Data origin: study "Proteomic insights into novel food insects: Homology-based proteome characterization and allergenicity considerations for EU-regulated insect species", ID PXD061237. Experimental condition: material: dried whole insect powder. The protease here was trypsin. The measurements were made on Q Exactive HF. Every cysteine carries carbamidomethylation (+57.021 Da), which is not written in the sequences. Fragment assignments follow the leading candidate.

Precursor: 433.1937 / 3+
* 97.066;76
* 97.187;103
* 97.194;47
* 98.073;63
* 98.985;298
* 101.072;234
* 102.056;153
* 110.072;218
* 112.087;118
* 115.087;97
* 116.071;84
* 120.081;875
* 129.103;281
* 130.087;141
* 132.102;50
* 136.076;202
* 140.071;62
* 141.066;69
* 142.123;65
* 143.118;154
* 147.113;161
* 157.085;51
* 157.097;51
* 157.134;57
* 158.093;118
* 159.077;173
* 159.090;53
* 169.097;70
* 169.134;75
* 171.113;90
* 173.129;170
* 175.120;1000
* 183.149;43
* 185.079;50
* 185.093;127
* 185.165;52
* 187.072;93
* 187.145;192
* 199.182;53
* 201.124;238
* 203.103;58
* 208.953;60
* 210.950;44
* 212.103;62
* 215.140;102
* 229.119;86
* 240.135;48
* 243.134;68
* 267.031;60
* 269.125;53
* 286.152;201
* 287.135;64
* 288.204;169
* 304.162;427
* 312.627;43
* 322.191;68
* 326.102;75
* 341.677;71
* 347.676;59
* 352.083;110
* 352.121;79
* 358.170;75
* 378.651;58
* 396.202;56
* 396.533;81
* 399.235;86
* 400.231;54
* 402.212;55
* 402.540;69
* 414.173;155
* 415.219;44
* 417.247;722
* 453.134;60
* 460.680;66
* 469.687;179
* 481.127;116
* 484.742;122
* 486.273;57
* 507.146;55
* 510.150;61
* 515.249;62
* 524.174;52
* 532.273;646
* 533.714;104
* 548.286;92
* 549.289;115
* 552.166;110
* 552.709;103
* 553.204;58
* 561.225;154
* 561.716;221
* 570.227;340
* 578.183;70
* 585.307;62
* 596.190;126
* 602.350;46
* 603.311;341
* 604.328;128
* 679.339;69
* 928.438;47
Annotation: y1 (175.120), y3 (417.247), y4 (532.273), y2 (304.162), y5 (603.311), immonium Q (101.072), y2-H2O (286.152), a2 (187.145), immonium E (102.056), b5 (596.190), immonium R-NH3 (112.087), y1-NH3 (158.093), internal QE[Cation:Fe]AV (481.127), b2 (215.140), y3-H2O (399.235), b5-H2O (578.183), y2-NH3 (287.135), y4-NH3 (515.249), b4-H2O (507.146)
Sequence: LTQEAVADLER with an iron(III) ion in place of three protons (+52.911 Da); the site is not settled
Assignment confidence: strong, 90%